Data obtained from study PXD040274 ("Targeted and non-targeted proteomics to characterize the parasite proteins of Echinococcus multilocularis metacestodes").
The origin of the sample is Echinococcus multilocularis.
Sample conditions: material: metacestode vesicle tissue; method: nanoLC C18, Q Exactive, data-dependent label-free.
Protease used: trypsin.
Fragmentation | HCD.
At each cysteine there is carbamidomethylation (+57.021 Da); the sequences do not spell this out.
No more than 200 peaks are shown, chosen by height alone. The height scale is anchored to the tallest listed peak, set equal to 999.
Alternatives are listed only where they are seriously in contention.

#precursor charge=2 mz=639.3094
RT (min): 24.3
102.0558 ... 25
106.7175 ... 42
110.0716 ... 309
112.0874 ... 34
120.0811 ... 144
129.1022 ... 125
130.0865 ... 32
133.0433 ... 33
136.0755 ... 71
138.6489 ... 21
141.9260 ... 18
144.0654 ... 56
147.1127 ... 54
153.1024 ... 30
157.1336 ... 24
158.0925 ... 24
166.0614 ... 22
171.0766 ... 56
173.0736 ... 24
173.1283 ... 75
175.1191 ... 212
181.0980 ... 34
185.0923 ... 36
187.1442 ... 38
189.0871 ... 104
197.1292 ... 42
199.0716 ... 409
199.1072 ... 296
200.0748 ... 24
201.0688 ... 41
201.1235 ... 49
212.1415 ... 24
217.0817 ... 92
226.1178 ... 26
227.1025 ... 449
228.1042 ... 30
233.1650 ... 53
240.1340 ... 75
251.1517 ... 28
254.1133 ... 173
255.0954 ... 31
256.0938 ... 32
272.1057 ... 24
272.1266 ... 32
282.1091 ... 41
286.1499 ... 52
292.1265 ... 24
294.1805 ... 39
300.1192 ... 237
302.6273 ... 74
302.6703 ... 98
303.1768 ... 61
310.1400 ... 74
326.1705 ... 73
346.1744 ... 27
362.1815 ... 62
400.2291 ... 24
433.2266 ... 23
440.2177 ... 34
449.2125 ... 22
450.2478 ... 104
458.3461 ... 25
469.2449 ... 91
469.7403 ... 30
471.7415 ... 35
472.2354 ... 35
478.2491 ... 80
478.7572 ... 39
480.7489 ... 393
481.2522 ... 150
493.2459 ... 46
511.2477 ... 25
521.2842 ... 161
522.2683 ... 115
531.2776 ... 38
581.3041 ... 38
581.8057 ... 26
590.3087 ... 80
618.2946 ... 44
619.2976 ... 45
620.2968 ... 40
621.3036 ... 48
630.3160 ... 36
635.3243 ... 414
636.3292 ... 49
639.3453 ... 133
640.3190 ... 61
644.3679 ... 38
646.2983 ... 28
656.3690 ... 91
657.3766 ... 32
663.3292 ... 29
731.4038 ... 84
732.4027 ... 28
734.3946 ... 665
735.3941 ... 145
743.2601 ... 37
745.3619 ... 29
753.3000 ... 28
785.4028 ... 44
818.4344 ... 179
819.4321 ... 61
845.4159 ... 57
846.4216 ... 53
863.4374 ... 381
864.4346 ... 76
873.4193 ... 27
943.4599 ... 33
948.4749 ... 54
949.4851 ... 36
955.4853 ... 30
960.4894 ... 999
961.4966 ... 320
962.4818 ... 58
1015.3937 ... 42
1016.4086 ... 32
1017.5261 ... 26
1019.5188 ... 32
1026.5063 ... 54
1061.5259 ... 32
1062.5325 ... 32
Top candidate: DTTPEVNAFQR [very strong]
Chemical formula: C54H84N16O20; Calculated monoisotopic mass: 1276.6048 Da; Precursor mass error: -0.4 ppm; Bond coverage: 9 of 10; Protein: V-type proton ATPase subunit a (EmuJ_000227800, A0A087W1M9); Protein positions: 39-49; Measured neutral mass: 1276.604 Da
What each peak is:
ion	m/z
y1	175.1191
y2	303.1768
y3	450.2478
y4	521.2842
y5	635.3243
y6	734.3946
y7	863.4374
y8	960.4894
y8 2+	480.7489
y9 2+	531.2776
b2	217.0817
y1-NH3	158.0925
y2-NH3	286.1499
y5-NH3	618.2946
y8-NH3	943.4599
y8-H2O 2+	471.7415
y8-NH3 2+	472.2354
y9-H2O 2+	522.2683
b2-H2O	199.0716
b3-H2O	300.1192
a2	189.0871
internal TP-H2O	181.0980
internal TP	199.1072
internal PE	227.1025
internal PEV	326.1705
internal PEVN	440.2177
internal PEVNA	511.2477
imm E	102.0558
imm R-NH3	112.0874
imm F	120.0811
b2-H2O M+1	200.0748
internal PE M+1	228.1042
y8 2+ M+1	481.2522
y5 M+1	636.3292
y6 M+1	735.3941
y7 M+1	864.4346
y8 M+1	961.4966